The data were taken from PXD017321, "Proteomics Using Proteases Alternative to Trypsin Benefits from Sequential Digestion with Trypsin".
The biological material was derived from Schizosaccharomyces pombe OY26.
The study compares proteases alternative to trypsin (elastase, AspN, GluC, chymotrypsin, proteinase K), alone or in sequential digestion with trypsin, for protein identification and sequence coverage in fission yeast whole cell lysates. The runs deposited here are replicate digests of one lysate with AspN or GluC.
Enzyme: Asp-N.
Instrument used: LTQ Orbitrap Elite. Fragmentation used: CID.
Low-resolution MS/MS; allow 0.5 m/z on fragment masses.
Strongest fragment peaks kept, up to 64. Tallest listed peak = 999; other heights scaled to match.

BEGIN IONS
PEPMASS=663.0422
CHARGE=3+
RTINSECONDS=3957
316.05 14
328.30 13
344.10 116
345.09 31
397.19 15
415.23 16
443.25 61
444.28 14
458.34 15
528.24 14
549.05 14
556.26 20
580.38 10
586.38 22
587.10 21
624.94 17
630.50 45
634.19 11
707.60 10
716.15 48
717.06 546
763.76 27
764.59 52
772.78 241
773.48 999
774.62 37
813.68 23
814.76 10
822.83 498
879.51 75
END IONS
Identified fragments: {"y11++": 630.50, "y14++ +LTA": 772.78, "y15++ +V": 822.83, "y16++ +L": 879.51, "y16+++": 586.38, "b3 +DDL": 344.10, "b4 +V": 443.25, "b5 +L": 556.26, "y15-H2O++": 813.68, "b4 M+1": 444.28}
Call: DDLVLTAC(+57.02)LAASRKRKGL (prob. 0.90)
Formula: C84H151N27O26S; Error: +0.2 ppm; Bonds covered: 5 of 17; Source protein: Plasma membrane ATPase 1 (pma1, P09627); Position in protein: 400-417; Organism: Schizosaccharomyces pombe; Neutral mass: 1986.105 Da; Residues the ladder does not order: T6-A7, C8-L18